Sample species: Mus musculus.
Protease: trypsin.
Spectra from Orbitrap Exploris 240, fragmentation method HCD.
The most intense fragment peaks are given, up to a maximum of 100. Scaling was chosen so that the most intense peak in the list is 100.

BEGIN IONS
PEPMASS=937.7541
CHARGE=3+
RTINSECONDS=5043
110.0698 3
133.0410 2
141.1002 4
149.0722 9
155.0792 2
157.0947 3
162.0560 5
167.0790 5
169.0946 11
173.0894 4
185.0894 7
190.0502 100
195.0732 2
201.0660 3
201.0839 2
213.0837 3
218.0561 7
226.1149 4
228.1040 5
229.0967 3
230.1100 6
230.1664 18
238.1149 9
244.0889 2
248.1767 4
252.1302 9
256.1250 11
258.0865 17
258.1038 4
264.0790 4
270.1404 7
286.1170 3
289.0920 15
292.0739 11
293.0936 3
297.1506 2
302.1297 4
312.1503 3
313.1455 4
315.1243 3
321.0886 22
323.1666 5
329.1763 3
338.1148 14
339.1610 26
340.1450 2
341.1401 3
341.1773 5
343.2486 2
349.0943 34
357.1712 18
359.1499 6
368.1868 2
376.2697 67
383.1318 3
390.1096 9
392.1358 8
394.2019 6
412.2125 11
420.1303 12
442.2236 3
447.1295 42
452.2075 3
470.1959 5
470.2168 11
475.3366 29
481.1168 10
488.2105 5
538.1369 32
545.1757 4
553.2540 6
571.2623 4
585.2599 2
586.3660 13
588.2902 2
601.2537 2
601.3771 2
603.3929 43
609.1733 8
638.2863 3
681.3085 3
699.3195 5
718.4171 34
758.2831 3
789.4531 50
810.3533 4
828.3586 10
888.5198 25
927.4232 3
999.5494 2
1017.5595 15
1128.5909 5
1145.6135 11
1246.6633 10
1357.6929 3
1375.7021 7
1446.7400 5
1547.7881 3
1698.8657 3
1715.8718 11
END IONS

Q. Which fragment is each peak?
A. 190.0502 -> b1 | 376.2697 -> y1 | 789.4531 -> y5 | 603.3929 -> y3 | 718.4171 -> y4 | 349.0943 -> int. MC(+57.02)G | 538.1369 -> b4 | 475.3366 -> y2 | 339.1610 -> int. QEV-18 | 888.5198 -> y6 | 321.0886 -> b2 | 357.1712 -> int. QEV | 230.1664 -> intact tag | 1017.5595 -> y7 | 289.0920 -> int. C(+57.02)GA | 586.3660 -> y3-17 | 420.1303 -> int. MC(+57.02)GA | 1715.8718 -> y14 | 256.1250 -> int. APS | 470.2168 -> int. PATAE | 292.0739 -> int. MC(+57.02) | 1145.6135 -> y8 | 169.0946 -> int. AP | 481.1168 -> b3 | 1246.6633 -> y9 | 238.1149 -> int. APS-18 | 252.1302 -> int. PAT-18 | 609.1733 -> b5 | 218.0561 -> int. C(+57.02)G | 270.1404 -> int. PAT | 1375.7021 -> y10 | 185.0894 -> int. PS | 359.1499 -> int. ETQ | 230.1100 -> int. TQ | 162.0560 -> a1 | 341.1773 -> int. PATA | 167.0790 -> int. PS-18 | 1128.5909 -> y8-17 | 488.2105 -> int. PSATM | 1446.7400 -> y11 | 258.1038 -> int. QE | 173.0894 -> int. AT | 226.1149 -> int. GAP | 264.0790 -> int. MC(+57.02)-28 | 302.1297 -> int. TAE | 571.2623 -> int. PATAET | 313.1455 -> int. GAPS | 545.1757 -> b5-64 | 141.1002 -> int. AP-28 | 157.0947 -> int. PS-28 | 1547.7881 -> y12 | 293.0936 -> a2 | 229.0967 -> int. MP | 1357.6929 -> y10-18 | 315.1243 -> int. ADQ | 341.1401 -> int. ETQ-18 | 999.5494 -> y7-18 | 133.0410 -> immonium C(cam) | 155.0792 -> int. AT-18 | 244.0889 -> int. DQ | 201.0839 -> int. AE | 585.2599 -> int. PSATMP

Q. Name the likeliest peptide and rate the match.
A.
- (+42.01)-M(+15.99)MC(+57.02)GAPSATMPATAETQEVADQVK(+229.16)	fairly high, 95%
- (+42.01)-MM(+15.99)C(+57.02)GAPSATMPATAETQEVADQVK(+229.16)	very low, 5%

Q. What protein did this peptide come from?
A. Cystatin-B (Cstb, Q62426), residues 1 to 24.

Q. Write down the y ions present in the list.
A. y1, y2, y3, y4, y5, y6, y7, y8, y9, y10, y11, y12 and y14.